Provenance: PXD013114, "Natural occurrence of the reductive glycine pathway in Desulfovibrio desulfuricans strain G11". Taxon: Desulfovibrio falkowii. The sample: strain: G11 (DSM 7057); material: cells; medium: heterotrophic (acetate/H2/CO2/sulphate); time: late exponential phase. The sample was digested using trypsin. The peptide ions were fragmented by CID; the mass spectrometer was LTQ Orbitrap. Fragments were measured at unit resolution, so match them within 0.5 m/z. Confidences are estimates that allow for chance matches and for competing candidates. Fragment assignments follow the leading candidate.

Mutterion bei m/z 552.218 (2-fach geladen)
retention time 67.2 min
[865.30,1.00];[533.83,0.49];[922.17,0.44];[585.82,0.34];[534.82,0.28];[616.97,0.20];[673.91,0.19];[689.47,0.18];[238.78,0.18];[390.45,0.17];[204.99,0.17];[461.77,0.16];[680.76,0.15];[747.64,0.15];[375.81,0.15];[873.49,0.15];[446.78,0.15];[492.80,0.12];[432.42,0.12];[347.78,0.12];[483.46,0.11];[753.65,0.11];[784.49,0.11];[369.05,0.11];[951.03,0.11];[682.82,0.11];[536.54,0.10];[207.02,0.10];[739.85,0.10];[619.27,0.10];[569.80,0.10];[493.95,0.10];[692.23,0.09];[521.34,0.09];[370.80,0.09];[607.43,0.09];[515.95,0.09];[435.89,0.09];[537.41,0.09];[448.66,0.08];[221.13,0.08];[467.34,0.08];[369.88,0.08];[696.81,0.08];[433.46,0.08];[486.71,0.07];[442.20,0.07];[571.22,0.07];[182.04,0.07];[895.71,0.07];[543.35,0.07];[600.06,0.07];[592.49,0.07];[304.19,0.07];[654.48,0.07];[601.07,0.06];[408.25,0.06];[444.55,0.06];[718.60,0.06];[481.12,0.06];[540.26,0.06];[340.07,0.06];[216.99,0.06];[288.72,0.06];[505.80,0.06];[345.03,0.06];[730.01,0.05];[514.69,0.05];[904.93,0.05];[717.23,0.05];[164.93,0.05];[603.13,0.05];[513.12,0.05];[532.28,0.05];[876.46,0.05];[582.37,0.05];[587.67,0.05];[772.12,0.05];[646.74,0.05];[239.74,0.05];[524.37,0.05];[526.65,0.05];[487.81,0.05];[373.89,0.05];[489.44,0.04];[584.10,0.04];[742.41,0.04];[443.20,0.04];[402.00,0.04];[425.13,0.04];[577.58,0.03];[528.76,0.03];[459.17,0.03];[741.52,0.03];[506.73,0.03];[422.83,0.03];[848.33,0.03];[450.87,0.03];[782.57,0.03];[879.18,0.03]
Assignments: 182.04 y1 +Y; 238.78 y2 +G; 616.97 b5; 865.30 b7 +TF; 922.17 b8 +G; 584.10 y5-NH3; 600.06 b5-NH3
Suggested sequence: C[Propionamide]GPC[Propionamide]NTFGY
ID confidence: 0.95
Alternatives: none in contention
Intensity explained: 20%; Precursor neutral mass: 1102.421 Da; Residues whose order the peaks leave open: C1-N5, T6-F7